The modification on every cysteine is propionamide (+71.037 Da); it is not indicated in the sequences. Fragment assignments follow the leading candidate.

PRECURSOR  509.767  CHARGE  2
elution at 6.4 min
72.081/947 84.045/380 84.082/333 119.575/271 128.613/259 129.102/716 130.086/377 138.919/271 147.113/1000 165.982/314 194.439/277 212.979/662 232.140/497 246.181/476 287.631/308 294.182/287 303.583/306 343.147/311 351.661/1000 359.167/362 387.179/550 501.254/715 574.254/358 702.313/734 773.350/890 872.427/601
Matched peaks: 147.113 -> y1; 246.181 -> y2; 359.167 -> b3; 574.254 -> b5; 287.631 -> b5^2+; 702.313 -> b6; 351.661 -> b6^2+; 773.350 -> b7; 387.179 -> b7^2+; 872.427 -> b8; 129.102 -> y1-H2O; 130.086 -> y1-NH3; 343.147 -> b6-NH3^2+; 501.254 -> prec-NH3^2+; 72.081 -> immonium V; 84.045 -> immonium Q-NH3; 84.082 -> immonium K-NH3
Leading candidate: RSDSQQAVK - secure, 98%
Modifications: none
Molecular formula: C40H71N15O16
Bond coverage: 5 of 8
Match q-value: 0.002
Protein: Sorting nexin-17 (SNX17, Q5EA77)
Organism: Bos taurus
Order not shown by the fragments: R1-D3, S4-Q5

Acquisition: Organism of origin: Bos taurus. Conditions of this sample: strain: German Holstein; material: kidney cortex and medulla; medium: total mixed ration, 15% crude protein. Digestion of the proteins employed trypsin. The instrument in this experiment was Q Exactive HF.